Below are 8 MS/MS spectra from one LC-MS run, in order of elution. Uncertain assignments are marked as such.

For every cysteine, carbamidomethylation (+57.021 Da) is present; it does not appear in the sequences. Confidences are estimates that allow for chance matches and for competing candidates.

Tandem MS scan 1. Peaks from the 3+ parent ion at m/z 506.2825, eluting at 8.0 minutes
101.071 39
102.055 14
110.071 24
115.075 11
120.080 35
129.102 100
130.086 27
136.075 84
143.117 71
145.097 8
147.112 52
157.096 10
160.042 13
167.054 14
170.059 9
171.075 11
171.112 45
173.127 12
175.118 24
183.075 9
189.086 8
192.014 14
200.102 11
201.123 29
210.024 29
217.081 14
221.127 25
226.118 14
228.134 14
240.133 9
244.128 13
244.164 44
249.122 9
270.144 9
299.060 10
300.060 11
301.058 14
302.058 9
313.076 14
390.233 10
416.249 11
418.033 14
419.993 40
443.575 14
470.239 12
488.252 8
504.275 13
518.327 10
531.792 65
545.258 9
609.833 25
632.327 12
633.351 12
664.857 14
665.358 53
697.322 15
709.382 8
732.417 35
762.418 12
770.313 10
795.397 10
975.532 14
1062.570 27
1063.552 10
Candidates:
1. VAQGVSGSVVDKGSVK	99%
PTMs: none
Mass error: -0.0 ppm
Protein's organism: Dictyostelium discoideum
Identified fragments:
101.071 39 immonium Q
102.055 14 n/a
110.071 24 n/a
115.075 11 n/a
120.080 35 n/a
129.102 100 y1-18
130.086 27 y1-17
136.075 84 n/a
143.117 71 a2
145.097 8 n/a
147.112 52 y1
157.096 10 n/a
160.042 13 n/a
167.054 14 n/a
170.059 9 n/a
171.075 11 n/a
171.112 45 b2
173.127 12 n/a
175.118 24 n/a
183.075 9 n/a
189.086 8 n/a
192.014 14 n/a
200.102 11 n/a
201.123 29 n/a
210.024 29 n/a
217.081 14 n/a
221.127 25 n/a
226.118 14 int(GVS-18)
228.134 14 n/a
240.133 9 n/a
244.128 13 int(GVS)
244.164 44 n/a
249.122 9 n/a
270.144 9 n/a
299.060 10 n/a
300.060 11 n/a
301.058 14 n/a
302.058 9 n/a
313.076 14 n/a
390.233 10 y4
416.249 11 y8^2
418.033 14 n/a
419.993 40 n/a
443.575 14 n/a
470.239 12 n/a
488.252 8 n/a
504.275 13 n/a
518.327 10 y5
531.792 65 y11^2
545.258 9 n/a
609.833 25 y13^2
632.327 12 n/a
633.351 12 y6
664.857 14 y14-18^2
665.358 53 y14-17^2
697.322 15 n/a
709.382 8 y15^2
732.417 35 y7
762.418 12 n/a
770.313 10 n/a
795.397 10 n/a
975.532 14 y10
1062.570 27 y11
1063.552 10 n/a

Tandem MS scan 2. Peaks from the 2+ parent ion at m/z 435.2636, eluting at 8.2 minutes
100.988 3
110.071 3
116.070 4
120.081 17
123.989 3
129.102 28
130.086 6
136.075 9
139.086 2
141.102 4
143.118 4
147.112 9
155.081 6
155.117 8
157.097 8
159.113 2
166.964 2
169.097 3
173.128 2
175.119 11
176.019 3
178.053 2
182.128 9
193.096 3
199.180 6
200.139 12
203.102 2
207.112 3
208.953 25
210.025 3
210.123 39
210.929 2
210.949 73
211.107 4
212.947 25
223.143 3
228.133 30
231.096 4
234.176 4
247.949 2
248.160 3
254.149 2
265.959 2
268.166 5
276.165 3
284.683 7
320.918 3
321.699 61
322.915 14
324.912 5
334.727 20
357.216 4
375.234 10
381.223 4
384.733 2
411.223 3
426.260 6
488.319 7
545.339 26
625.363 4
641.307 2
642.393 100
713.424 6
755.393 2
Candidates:
1. VGAPLGVTR	20%
2. VGALPGVTR	10%
3. something unlisted	70%
Identified fragments under the best match:
100.988 3 n/a
110.071 3 n/a
116.070 4 n/a
120.081 17 n/a
123.989 3 n/a
129.102 28 a2
130.086 6 n/a
136.075 9 n/a
139.086 2 b2-18
141.102 4 int(AP-28)
143.118 4 n/a
147.112 9 n/a
155.081 6 n/a
155.117 8 n/a
157.097 8 b2
159.113 2 n/a
166.964 2 n/a
169.097 3 int(AP)
173.128 2 n/a
175.119 11 y1
176.019 3 n/a
178.053 2 n/a
182.128 9 n/a
193.096 3 n/a
199.180 6 n/a
200.139 12 a3
203.102 2 n/a
207.112 3 n/a
208.953 25 n/a
210.025 3 n/a
210.123 39 b3-18
210.929 2 n/a
210.949 73 n/a
211.107 4 n/a
212.947 25 n/a
223.143 3 n/a
228.133 30 b3
231.096 4 n/a
234.176 4 n/a
247.949 2 n/a
248.160 3 n/a
254.149 2 n/a
265.959 2 n/a
268.166 5 int(PLG)
276.165 3 y2
284.683 7 n/a
320.918 3 n/a
321.699 61 y6^2
322.915 14 n/a
324.912 5 n/a
334.727 20 n/a
357.216 4 y7^2
375.234 10 y3
381.223 4 n/a
384.733 2 n/a
411.223 3 n/a
426.260 6 prec-18^2
488.319 7 n/a
545.339 26 y5
625.363 4 y6-17
641.307 2 n/a
642.393 100 y6
713.424 6 y7
755.393 2 n/a

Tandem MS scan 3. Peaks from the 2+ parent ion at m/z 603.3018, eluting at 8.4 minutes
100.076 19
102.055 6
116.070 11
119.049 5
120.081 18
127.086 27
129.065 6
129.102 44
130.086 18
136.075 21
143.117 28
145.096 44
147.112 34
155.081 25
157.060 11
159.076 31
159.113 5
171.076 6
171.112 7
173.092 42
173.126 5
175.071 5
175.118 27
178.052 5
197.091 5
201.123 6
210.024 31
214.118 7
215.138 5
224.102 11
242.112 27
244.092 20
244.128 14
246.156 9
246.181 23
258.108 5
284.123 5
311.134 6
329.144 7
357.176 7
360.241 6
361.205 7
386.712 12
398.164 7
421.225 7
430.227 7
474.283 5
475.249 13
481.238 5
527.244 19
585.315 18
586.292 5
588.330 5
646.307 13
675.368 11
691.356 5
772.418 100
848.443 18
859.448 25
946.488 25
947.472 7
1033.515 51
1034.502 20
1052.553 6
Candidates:
1. ATSSSPSLNDVK	99%
PTMs: none
Mass error: -3.7 ppm
Protein's organism: Dictyostelium discoideum
Identified fragments:
100.076 19 n/a
102.055 6 n/a
116.070 11 n/a
119.049 5 n/a
120.081 18 n/a
127.086 27 n/a
129.065 6 n/a
129.102 44 y1-18
130.086 18 y1-17
136.075 21 n/a
143.117 28 n/a
145.096 44 a2
147.112 34 y1
155.081 25 b2-18
157.060 11 int(SS-18)
159.076 31 n/a
159.113 5 n/a
171.076 6 n/a
171.112 7 n/a
173.092 42 b2
173.126 5 int(SL-28)
175.071 5 int(SS)
175.118 27 n/a
178.052 5 n/a
197.091 5 n/a
201.123 6 int(SL)
210.024 31 n/a
214.118 7 n/a
215.138 5 n/a
224.102 11 n/a
242.112 27 b3-18
244.092 20 n/a
244.128 14 n/a
246.156 9 n/a
246.181 23 y2
258.108 5 n/a
284.123 5 n/a
311.134 6 n/a
329.144 7 b4-18
357.176 7 n/a
360.241 6 n/a
361.205 7 y3
386.712 12 y7^2
398.164 7 n/a
421.225 7 y8-18^2
430.227 7 y8^2
474.283 5 n/a
475.249 13 y4
481.238 5 n/a
527.244 19 int(PSLND)
585.315 18 n/a
586.292 5 n/a
588.330 5 y5
646.307 13 n/a
675.368 11 y6
691.356 5 n/a
772.418 100 y7
848.443 18 n/a
859.448 25 y8
946.488 25 y9
947.472 7 n/a
1033.515 51 y10
1034.502 20 n/a
1052.553 6 n/a

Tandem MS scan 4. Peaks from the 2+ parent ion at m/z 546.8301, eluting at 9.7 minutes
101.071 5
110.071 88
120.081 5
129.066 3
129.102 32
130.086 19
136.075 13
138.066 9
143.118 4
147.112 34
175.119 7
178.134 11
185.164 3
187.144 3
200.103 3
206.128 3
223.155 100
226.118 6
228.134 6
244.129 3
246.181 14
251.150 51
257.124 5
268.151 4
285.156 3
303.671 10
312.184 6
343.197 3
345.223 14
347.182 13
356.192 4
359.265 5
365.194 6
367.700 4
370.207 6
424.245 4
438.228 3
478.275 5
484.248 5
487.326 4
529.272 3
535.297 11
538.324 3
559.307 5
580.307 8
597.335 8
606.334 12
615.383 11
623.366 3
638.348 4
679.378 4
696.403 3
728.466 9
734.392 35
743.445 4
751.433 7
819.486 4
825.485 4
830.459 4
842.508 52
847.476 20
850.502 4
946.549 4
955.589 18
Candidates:
1. HINLGAQLVK	99%
PTMs: none
Mass error: +0.5 ppm
Protein's organism: Dictyostelium discoideum
Identified fragments:
101.071 5 immonium Q
110.071 88 immonium H
120.081 5 n/a
129.066 3 int(GA)
129.102 32 y1-18
130.086 19 y1-17
136.075 13 n/a
138.066 9 n/a
143.118 4 n/a
147.112 34 y1
175.119 7 n/a
178.134 11 n/a
185.164 3 n/a
187.144 3 n/a
200.103 3 int(AQ)
206.128 3 n/a
223.155 100 a2
226.118 6 n/a
228.134 6 int(IN)
244.129 3 n/a
246.181 14 y2
251.150 51 b2
257.124 5 int(GAQ)
268.151 4 b5^2
285.156 3 int(NLG)
303.671 10 b6^2
312.184 6 n/a
343.197 3 n/a
345.223 14 n/a
347.182 13 b3-18
356.192 4 int(NLGA)
359.265 5 y3
365.194 6 b3
367.700 4 b7^2
370.207 6 int(LGAQ)
424.245 4 b8^2
438.228 3 n/a
478.275 5 b4
484.248 5 n/a
487.326 4 y4
529.272 3 n/a
535.297 11 b5
538.324 3 n/a
559.307 5 n/a
580.307 8 n/a
597.335 8 n/a
606.334 12 b6
615.383 11 y6
623.366 3 n/a
638.348 4 n/a
679.378 4 n/a
696.403 3 n/a
728.466 9 y7
734.392 35 b7
743.445 4 n/a
751.433 7 n/a
819.486 4 a8
825.485 4 y8-17
830.459 4 n/a
842.508 52 y8
847.476 20 b8
850.502 4 n/a
946.549 4 b9
955.589 18 y9
Probably mixed in: DKVITVGFSK, charge 2, m/z 547.32; its peaks: b2 244.129, b3 343.197, y6 638.348, y7 751.433, y8 850.502

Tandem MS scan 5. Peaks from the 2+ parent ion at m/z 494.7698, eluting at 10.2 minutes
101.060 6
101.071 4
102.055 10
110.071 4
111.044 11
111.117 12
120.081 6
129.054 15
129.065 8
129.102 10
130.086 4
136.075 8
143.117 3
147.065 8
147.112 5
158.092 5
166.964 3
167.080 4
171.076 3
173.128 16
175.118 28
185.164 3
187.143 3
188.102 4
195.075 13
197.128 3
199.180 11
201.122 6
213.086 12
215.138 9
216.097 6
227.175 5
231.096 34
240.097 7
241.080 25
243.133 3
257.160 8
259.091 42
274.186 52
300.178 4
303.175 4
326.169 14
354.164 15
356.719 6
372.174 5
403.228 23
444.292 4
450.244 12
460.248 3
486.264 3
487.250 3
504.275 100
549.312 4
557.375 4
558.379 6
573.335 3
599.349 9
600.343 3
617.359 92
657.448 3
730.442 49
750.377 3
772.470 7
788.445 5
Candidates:
1. EEILTEVR	98%
PTMs: none
Mass error: +1.4 ppm
Protein's organism: Dictyostelium discoideum
Identified fragments:
101.060 6 n/a
101.071 4 n/a
102.055 10 a1
110.071 4 n/a
111.044 11 n/a
111.117 12 n/a
120.081 6 n/a
129.054 15 n/a
129.065 8 n/a
129.102 10 n/a
130.086 4 n/a
136.075 8 n/a
143.117 3 n/a
147.065 8 n/a
147.112 5 n/a
158.092 5 y1-17
166.964 3 n/a
167.080 4 n/a
171.076 3 n/a
173.128 16 n/a
175.118 28 y1
185.164 3 n/a
187.143 3 int(LT-28)
188.102 4 n/a
195.075 13 n/a
197.128 3 int(LT-18)
199.180 11 int(IL-28)
201.122 6 n/a
213.086 12 n/a
215.138 9 int(LT)
216.097 6 n/a
227.175 5 int(IL)
231.096 34 a2
240.097 7 n/a
241.080 25 b2-18
243.133 3 int(EI)
257.160 8 y2-17
259.091 42 b2
274.186 52 y2
300.178 4 y5-18^2
303.175 4 n/a
326.169 14 n/a
354.164 15 b3-18
356.719 6 y6-18^2
372.174 5 b3
403.228 23 y3
444.292 4 n/a
450.244 12 n/a
460.248 3 n/a
486.264 3 y4-18
487.250 3 y4-17
504.275 100 y4
549.312 4 n/a
557.375 4 n/a
558.379 6 n/a
573.335 3 n/a
599.349 9 y5-18
600.343 3 n/a
617.359 92 y5
657.448 3 n/a
730.442 49 y6
750.377 3 n/a
772.470 7 n/a
788.445 5 n/a

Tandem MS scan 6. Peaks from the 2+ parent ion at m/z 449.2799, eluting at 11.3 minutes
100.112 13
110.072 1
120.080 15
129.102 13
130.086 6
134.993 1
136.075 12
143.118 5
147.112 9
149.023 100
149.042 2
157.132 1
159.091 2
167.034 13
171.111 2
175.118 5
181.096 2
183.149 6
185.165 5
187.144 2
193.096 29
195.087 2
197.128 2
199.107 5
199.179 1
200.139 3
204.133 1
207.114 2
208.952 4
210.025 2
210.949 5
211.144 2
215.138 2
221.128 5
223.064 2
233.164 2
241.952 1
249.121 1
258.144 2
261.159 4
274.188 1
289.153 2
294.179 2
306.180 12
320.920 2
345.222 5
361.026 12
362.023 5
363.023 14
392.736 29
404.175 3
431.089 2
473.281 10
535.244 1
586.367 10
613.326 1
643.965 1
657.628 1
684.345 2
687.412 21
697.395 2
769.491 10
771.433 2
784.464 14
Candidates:
1. LPTIQGIR	95%
PTMs: none
Mass error: +1.0 ppm
Protein's organism: Dictyostelium discoideum
Identified fragments:
100.112 13 n/a
110.072 1 n/a
120.080 15 n/a
129.102 13 n/a
130.086 6 n/a
134.993 1 n/a
136.075 12 n/a
143.118 5 n/a
147.112 9 n/a
149.023 100 n/a
149.042 2 n/a
157.132 1 n/a
159.091 2 n/a
167.034 13 n/a
171.111 2 n/a
175.118 5 y1
181.096 2 n/a
183.149 6 a2
185.165 5 n/a
187.144 2 n/a
193.096 29 n/a
195.087 2 n/a
197.128 2 n/a
199.107 5 n/a
199.179 1 n/a
200.139 3 n/a
204.133 1 n/a
207.114 2 n/a
208.952 4 n/a
210.025 2 n/a
210.949 5 n/a
211.144 2 b2
215.138 2 n/a
221.128 5 n/a
223.064 2 n/a
233.164 2 n/a
241.952 1 n/a
249.121 1 n/a
258.144 2 n/a
261.159 4 n/a
274.188 1 n/a
289.153 2 n/a
294.179 2 b3-18
306.180 12 n/a
320.920 2 n/a
345.222 5 y3
361.026 12 n/a
362.023 5 n/a
363.023 14 n/a
392.736 29 y7^2
404.175 3 n/a
431.089 2 n/a
473.281 10 y4
535.244 1 n/a
586.367 10 y5
613.326 1 n/a
643.965 1 n/a
657.628 1 n/a
684.345 2 n/a
687.412 21 y6
697.395 2 n/a
769.491 10 n/a
771.433 2 n/a
784.464 14 y7

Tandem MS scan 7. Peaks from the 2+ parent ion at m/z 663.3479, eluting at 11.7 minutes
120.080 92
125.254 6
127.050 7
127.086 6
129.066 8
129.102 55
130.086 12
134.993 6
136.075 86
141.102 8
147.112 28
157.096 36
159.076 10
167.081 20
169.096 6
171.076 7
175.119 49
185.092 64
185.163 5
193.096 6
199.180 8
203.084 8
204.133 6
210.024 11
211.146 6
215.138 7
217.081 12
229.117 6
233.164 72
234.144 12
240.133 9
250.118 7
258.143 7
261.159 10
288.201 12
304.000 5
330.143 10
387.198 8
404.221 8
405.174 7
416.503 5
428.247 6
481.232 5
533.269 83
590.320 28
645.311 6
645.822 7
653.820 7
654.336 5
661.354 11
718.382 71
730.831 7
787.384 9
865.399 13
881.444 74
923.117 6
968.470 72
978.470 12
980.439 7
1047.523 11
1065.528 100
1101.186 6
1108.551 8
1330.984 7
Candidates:
1. FIPSYGASVTGAR	95%
PTMs: none
Mass error: +2.8 ppm
Protein's organism: Dictyostelium discoideum
Identified fragments:
120.080 92 immonium F
125.254 6 n/a
127.050 7 n/a
127.086 6 n/a
129.066 8 int(GA)
129.102 55 n/a
130.086 12 n/a
134.993 6 n/a
136.075 86 immonium Y
141.102 8 n/a
147.112 28 n/a
157.096 36 int(PS-28)
159.076 10 int(AS)
167.081 20 int(PS-18)
169.096 6 n/a
171.076 7 n/a
175.119 49 y1
185.092 64 int(PS)
185.163 5 n/a
193.096 6 n/a
199.180 8 n/a
203.084 8 n/a
204.133 6 n/a
210.024 11 n/a
211.146 6 n/a
215.138 7 n/a
217.081 12 n/a
229.117 6 n/a
233.164 72 a2
234.144 12 n/a
240.133 9 int(ASV-18)
250.118 7 n/a
258.143 7 int(ASV)
261.159 10 b2
288.201 12 n/a
304.000 5 n/a
330.143 10 n/a
387.198 8 y4-17
404.221 8 y4
405.174 7 int(PSYG)
416.503 5 n/a
428.247 6 n/a
481.232 5 n/a
533.269 83 y11^2
590.320 28 y6
645.311 6 n/a
645.822 7 n/a
653.820 7 n/a
654.336 5 prec-18^2
661.354 11 y7
718.382 71 y8
730.831 7 n/a
787.384 9 n/a
865.399 13 n/a
881.444 74 y9
923.117 6 n/a
968.470 72 y10
978.470 12 n/a
980.439 7 n/a
1047.523 11 y11-18
1065.528 100 y11
1101.186 6 n/a
1108.551 8 n/a
1330.984 7 n/a

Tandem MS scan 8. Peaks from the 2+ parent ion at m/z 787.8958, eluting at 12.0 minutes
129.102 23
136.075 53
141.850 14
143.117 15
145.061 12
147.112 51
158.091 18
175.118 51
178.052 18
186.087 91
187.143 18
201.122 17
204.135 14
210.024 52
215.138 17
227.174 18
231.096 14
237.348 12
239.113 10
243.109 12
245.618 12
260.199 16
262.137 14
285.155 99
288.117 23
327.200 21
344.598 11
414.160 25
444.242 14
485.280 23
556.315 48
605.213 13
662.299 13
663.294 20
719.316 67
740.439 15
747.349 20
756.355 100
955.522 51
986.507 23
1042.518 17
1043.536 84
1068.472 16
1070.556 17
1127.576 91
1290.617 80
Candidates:
1. NAVYGDTNAIAPGGVR	99%
PTMs: none
Mass error: -5.0 ppm
Protein's organism: Dictyostelium discoideum
Identified fragments:
129.102 23 n/a
136.075 53 immonium Y
141.850 14 n/a
143.117 15 n/a
145.061 12 n/a
147.112 51 n/a
158.091 18 a2
175.118 51 y1
178.052 18 n/a
186.087 91 b2
187.143 18 n/a
201.122 17 n/a
204.135 14 n/a
210.024 52 n/a
215.138 17 n/a
227.174 18 n/a
231.096 14 n/a
237.348 12 n/a
239.113 10 n/a
243.109 12 n/a
245.618 12 n/a
260.199 16 n/a
262.137 14 n/a
285.155 99 b3
288.117 23 n/a
327.200 21 n/a
344.598 11 n/a
414.160 25 n/a
444.242 14 n/a
485.280 23 y5
556.315 48 y6
605.213 13 n/a
662.299 13 n/a
663.294 20 n/a
719.316 67 n/a
740.439 15 y8
747.349 20 n/a
756.355 100 n/a
955.522 51 y10
986.507 23 n/a
1042.518 17 n/a
1043.536 84 n/a
1068.472 16 n/a
1070.556 17 y11
1127.576 91 y12
1290.617 80 n/a

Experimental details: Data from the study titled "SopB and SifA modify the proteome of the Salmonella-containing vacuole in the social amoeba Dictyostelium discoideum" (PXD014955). The study covers Dictyostelium discoideum and Salmonella enterica subsp. enterica serovar Typhimurium str. 14028S. Conditions of this sample: fraction: gel slice 5. Proteins were proteolysed with trypsin. Setup: Q Exactive, HCD.